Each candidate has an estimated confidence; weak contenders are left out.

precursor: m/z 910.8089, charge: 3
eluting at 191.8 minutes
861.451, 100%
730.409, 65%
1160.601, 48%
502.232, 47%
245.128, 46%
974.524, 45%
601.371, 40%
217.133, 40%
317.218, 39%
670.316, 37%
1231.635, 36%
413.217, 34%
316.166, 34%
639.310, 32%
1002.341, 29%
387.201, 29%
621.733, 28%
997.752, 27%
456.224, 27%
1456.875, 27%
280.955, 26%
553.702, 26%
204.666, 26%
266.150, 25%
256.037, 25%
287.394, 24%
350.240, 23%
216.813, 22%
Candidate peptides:
1) AEANATVIFVPAPFAADAIMEAAAAGLK - 90%
Modified residues: none
Monoisotopic mass: 2729.4098 Da
Intensity explained: 65%
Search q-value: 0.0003
Source protein: Succinate--CoA ligase [ADP-forming] subunit alpha (sucD, Q8KFQ3)
Location: 73-100
Taxon: Chlorobaculum tepidum
Neutral mass: 2729.405 Da
Order taken from the database: A1-A15, D17-A18, G26-K28
Peak assignments: 217.133 = internal PF-28; 245.128 = internal PF; 266.150 = internal PAP; 316.166 = internal APF; 317.218 = y3; 387.201 = internal APFA; 413.217 = internal PAPF; 502.232 = internal PFAAD; 601.371 = y7; 639.310 = b7-18; 730.409 = y8; 861.451 = y9; 974.524 = y10; 1160.601 = y12; 1231.635 = y13

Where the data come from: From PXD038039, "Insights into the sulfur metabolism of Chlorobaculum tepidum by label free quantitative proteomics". The biological material was derived from Chlorobaculum tepidum TLS. Conditions of this sample: material: whole cell lysate; time: 40 hours post incubation. enzyme=trypsin. Fragmented by HCD.